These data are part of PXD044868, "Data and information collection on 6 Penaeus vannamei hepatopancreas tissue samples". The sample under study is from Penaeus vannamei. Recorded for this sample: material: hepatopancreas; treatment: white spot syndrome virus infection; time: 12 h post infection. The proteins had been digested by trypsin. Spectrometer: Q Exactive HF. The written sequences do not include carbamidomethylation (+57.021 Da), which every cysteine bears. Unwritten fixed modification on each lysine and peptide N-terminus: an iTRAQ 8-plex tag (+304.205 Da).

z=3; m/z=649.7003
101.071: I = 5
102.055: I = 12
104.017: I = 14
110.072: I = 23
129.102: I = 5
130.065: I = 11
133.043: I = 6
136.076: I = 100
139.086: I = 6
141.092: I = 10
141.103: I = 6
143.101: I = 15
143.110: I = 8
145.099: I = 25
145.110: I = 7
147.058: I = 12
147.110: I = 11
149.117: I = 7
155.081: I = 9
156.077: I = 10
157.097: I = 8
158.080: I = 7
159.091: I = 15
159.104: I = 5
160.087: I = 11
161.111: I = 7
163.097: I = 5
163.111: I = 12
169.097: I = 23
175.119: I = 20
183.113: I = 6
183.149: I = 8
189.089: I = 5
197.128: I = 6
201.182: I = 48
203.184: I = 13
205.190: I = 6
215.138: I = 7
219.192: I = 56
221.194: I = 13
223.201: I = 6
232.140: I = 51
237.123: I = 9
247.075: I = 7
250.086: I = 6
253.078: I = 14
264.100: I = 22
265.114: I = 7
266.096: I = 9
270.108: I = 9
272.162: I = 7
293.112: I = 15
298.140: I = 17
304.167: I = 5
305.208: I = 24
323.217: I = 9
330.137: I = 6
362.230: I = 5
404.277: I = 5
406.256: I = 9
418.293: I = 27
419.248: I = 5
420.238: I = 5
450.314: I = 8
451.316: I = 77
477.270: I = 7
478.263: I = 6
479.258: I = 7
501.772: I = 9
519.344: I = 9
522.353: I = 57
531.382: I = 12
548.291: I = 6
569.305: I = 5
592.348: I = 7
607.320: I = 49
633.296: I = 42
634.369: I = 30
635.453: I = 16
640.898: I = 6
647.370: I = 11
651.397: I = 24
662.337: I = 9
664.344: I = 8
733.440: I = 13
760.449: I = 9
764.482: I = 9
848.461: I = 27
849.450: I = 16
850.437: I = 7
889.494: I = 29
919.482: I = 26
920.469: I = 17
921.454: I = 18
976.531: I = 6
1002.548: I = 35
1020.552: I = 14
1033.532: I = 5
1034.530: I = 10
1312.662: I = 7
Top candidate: TLDVDATYEIAK
Confidence: 0.99
Other candidates: none found
Mods: only the fixed ones; Molecular formula: C73[13C]14H143N19[15N]2O28; Error: -1.6 ppm; Intensity explained: 26%; Bond coverage: 10 of 11; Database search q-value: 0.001; Order not fixed by the main ion series: A6-T7
What each peak is: {"451.316": "y1", "522.353": "y2", "764.482": "y4", "406.256": "b1", "519.344": "b2", "634.369": "b3", "733.440": "b4", "848.461": "b5", "1020.552": "b7", "1312.662": "b9", "1002.548": "b7-H2O", "102.055": "Imm-E", "136.076": "Imm-Y"}